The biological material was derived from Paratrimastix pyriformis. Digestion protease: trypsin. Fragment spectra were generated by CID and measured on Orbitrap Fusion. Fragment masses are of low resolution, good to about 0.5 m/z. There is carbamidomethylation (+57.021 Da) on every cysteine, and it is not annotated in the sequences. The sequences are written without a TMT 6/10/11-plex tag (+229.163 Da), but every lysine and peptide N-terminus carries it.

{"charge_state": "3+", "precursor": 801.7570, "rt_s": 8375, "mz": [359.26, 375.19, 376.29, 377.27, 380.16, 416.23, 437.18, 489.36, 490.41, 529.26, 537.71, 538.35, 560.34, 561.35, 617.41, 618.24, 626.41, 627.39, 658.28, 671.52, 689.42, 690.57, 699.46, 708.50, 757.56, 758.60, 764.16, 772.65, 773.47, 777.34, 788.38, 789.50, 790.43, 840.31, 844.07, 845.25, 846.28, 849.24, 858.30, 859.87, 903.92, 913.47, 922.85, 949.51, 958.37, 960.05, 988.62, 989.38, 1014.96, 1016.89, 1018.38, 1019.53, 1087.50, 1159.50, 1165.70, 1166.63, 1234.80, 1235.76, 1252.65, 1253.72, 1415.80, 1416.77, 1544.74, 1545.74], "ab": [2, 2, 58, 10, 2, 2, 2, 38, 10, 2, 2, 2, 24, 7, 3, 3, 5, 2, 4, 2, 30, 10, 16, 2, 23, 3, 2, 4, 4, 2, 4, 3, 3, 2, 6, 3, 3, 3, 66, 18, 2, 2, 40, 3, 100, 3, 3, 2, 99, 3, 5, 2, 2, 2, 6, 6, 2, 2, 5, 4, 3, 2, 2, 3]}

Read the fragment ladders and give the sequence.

Neutral precursor mass: 2402.249 Da, from m/z 801.7570 at charge 3+.

Reading from the C-terminal end, the y series starts at water plus a proton (19.018):
y1 376.29: +357.27 = K(+229.16)
y2 489.36: +113.07 = L/I
y3 560.34: +70.98 = A
y4 689.42: +129.08 = E
y6 859.87: +170.45 = a gap that may be A + V, or G + L/I (this step gives no order)
y7 988.62: +128.75 = E
y 1545.74: +557.12 = residues left unassigned
Going from the last y ion to the whole peptide (MH+): 857.52 = residues left unassigned

In the b series, reading runs from the N-terminus and begins at a proton (1.007):
b 416.23: +415.22 = a gap that may be W, or A + D, or E + G, or S + V, after taking off the terminal +229.16 (this step gives no order)
b 529.26: +113.03 = L/I
b 658.28: +129.02 = E
b 757.56: +99.28 = V
b 1018.38: +260.82 = a gap that may be C(+57.02) + T, or F + N, or M(+15.99) + N (this step gives no order)
b 1165.70: +147.32 = F
b 1252.65: +86.95 = S
b 1415.80: +163.15 = Y
b 1544.74: +128.94 = E

Across the two ladders, b 757.56 to the complement of y 1545.74: 100.96 = T
Across the two ladders, b 1018.38 to the complement of y 1545.74: 159.86 = C(+57.02)

From these steps alone: (415.22 Da)LEVTCFSYE(170.45 Da)EALK. I and L are not distinguished.

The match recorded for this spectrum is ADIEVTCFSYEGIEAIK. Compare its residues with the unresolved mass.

415.22 Da is [TMT6plex]-AD, whose residues add up to 415.227.
170.45 Da is GI, whose residues add up to 170.106.
Calculated mass 2402.245 Da; observed 2402.249 Da.

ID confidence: confident
What each peak is: 376.29 y1, 489.36 y2, 560.34 y3, 689.42 y4, 859.87 y6, 988.62 y7, 1545.74 y11, 416.23 b2, 529.26 b3, 658.28 b4, 757.56 b5, 1018.38 b7, 1165.70 b8, 1252.65 b9, 1415.80 b10, 708.50 b10 2+, 1544.74 b11, 922.85 b14 2+, 958.37 b15 2+, 1014.96 b16 2+, 671.52 y4-H2O, 699.46 b10-H2O 2+, 858.30 b13 2+ or b6, 377.27 y1 13C, 490.41 y2 13C, 561.35 y3 13C, 690.57 y4 13C, 758.60 b5 13C, 1019.53 b7 13C, 1166.63 b8 13C, 1253.72 b9 13C, 1416.77 b10 13C